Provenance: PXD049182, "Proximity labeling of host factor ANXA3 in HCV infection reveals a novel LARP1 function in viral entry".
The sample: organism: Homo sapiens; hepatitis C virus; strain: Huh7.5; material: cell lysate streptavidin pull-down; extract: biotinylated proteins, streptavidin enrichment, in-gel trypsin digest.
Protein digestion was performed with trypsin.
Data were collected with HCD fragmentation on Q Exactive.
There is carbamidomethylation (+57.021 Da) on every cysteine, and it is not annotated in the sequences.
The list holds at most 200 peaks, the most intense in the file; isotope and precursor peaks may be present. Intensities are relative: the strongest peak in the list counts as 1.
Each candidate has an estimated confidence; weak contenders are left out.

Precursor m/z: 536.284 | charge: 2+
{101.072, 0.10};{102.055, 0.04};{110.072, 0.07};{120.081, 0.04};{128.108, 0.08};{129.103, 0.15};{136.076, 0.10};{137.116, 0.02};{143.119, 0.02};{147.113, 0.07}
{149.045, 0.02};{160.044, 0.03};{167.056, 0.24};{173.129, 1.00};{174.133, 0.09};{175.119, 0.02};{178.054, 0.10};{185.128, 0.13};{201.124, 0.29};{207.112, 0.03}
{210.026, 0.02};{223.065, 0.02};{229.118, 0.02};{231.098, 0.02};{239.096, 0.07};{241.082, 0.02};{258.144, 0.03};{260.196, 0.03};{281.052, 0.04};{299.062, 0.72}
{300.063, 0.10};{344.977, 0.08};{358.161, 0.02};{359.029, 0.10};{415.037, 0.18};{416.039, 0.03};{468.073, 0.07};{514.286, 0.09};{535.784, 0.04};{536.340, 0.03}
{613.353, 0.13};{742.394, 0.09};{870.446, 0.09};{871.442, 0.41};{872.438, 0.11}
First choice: TVEEVTVER(+10)
Probability: 99%
Modifications: a heavy SILAC label on R9 | Calculated mass: 1070.5483 Da | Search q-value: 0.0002 | Source protein: Tight junction protein 1 (TJP1, Q07157) | Position in protein: 366-374 | Measured neutral mass: 1070.553 Da | Order taken from the database: T1-V2, T6-E8
Matched peaks: 185.128 is y1, 514.286 is y4, 613.353 is y5, 742.394 is y6, 871.442 is y7, 201.124 is b2, 173.129 is a2, 229.118 is int. VE, 358.161 is int. VEE, 102.055 is imm(E), 174.133 is a2 M+1, 872.438 is y7 M+1